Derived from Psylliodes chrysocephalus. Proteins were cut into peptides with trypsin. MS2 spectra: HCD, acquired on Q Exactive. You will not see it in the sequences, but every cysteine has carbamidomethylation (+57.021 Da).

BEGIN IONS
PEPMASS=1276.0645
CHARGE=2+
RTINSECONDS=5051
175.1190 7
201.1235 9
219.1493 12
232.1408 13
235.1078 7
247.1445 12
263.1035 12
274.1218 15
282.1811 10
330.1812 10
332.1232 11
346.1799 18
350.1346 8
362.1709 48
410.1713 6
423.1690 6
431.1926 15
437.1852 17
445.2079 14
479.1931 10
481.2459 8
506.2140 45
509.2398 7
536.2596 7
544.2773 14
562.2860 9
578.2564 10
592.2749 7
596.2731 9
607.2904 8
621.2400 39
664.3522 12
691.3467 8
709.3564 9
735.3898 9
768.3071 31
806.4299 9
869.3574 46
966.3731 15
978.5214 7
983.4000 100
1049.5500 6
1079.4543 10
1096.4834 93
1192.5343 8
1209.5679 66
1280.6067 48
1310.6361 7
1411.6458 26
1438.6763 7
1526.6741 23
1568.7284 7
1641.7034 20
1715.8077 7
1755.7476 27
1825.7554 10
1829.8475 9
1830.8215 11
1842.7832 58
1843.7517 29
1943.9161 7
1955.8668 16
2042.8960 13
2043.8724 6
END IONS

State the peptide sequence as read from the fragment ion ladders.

The precursor ion (m/z 1276.0645, charge 2+) has a neutral mass of 2550.114 Da.

Series: y; read from: C-terminus; start: water plus a proton (19.018):
y1 175.1190: +156.1012 = R
y2 232.1408: +57.0218 = G
y3 346.1799: +114.0391 = N
y4 506.2140: +160.0341 = C(+57.02)
y5 621.2400: +115.0260 = D
y6 768.3071: +147.0671 = F
y7 869.3574: +101.0503 = T
y8 983.4000: +114.0426 = N
y9 1096.4834: +113.0834 = L/I
y10 1209.5679: +113.0845 = L/I
y11 1280.6067: +71.0388 = A
y12 1411.6458: +131.0391 = M
y13 1526.6741: +115.0283 = D
y14 1641.7034: +115.0293 = D
y15 1755.7476: +114.0442 = N
y16 1842.7832: +87.0356 = S
y17 1955.8668: +113.0836 = L/I
y18 2042.8960: +87.0292 = S
Whole peptide (MH+) minus the last y ion: 508.23 = residues not identified by this step

Reading from the N-terminal end, the b series starts at a proton (1.007):
b2 247.1445: +246.1372 = a mass that would fit F + V
b3 362.1709: +115.0264 = D
b4 509.2398: +147.0689 = F
b5 596.2731: +87.0333 = S
b6 709.3564: +113.0833 = L/I
b ion 1568.7284: +859.3720 = residues not identified by this step

From these steps alone: <gap 246.1372>DFSLSNDDMALLNTFDCNGR. Each L may be isoleucine.

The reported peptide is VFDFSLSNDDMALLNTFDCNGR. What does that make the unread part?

246.1372 = VF (calculated 246.137)
Total: 2550.116 Da calculated, 2550.114 Da from the precursor.

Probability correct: 0.99
What each peak is: y1 = 175.1190 | y2 = 232.1408 | y3 = 346.1799 | y4 = 506.2140 | y5 = 621.2400 | y6 = 768.3071 | y7 = 869.3574 | y8 = 983.4000 | y9 = 1096.4834 | y10 = 1209.5679 | y11 = 1280.6067 | y12 = 1411.6458 | y13 = 1526.6741 | y14 = 1641.7034 | y15 = 1755.7476 | y16 = 1842.7832 | y17 = 1955.8668 | y18 = 2042.8960 | b2 = 247.1445 | b3 = 362.1709 | b4 = 509.2398 | b5 = 596.2731 | b6 = 709.3564 | b14 = 1568.7284 | y8-NH3 = 966.3731 | y9-NH3 = 1079.4543 | y10-NH3 = 1192.5343 | y16-NH3 = 1825.7554 | b5-H2O = 578.2564 | b6-H2O = 691.3467 | a2 = 219.1493 | a4 = 481.2459 | int. SL = 201.1235 | int. FS = 235.1078 | int. FD = 263.1035 | int. DFS-H2O = 332.1232 | int. DFS = 350.1346 | int. FDF = 410.1713 | int. DMAL = 431.1926
Likely co-fragmented peptide: LCYVALDFEQEMATAAASTSLEK [z=2] - b2 = 274.1218 | b3 = 437.1852 | b5 = 607.2904 | y6 = 664.3522 | y7 = 735.3898 | y8 = 806.4299 | y11 = 1049.5500